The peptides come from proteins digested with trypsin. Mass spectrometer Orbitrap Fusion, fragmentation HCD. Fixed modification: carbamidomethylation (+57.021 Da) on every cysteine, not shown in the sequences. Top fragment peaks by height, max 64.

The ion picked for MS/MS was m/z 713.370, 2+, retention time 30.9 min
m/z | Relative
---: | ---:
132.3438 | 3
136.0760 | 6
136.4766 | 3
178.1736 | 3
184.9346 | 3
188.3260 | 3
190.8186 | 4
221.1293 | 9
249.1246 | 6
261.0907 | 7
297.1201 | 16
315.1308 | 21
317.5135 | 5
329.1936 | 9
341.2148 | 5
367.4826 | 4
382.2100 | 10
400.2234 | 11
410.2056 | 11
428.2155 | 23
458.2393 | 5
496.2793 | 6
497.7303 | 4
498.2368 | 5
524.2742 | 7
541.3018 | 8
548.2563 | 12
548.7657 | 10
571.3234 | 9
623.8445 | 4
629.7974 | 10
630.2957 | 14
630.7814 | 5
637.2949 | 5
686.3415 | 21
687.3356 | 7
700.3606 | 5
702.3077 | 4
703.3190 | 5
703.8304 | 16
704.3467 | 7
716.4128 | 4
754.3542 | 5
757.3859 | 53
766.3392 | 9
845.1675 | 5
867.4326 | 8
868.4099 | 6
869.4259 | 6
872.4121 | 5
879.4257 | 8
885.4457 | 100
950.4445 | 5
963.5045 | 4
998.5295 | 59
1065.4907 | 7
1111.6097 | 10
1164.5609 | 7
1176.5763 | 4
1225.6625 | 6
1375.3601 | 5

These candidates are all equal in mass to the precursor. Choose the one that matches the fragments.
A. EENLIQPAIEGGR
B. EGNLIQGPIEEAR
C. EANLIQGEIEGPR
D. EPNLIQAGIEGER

C, i.e. EANLIQGEIEGPR.

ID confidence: confident
Marked peaks: 297.1201 b3-18, 315.1308 b3, 329.1936 y3, 400.2234 a4, 410.2056 b4-18, 428.2155 b4, 458.2393 y4, 524.2742 b5-17, 541.3018 b5, 571.3234 y5, 700.3606 y6, 757.3859 y7, 867.4326 y8-18, 868.4099 y8-17, 885.4457 y8, 998.5295 y9, 1111.6097 y10, 1225.6625 y11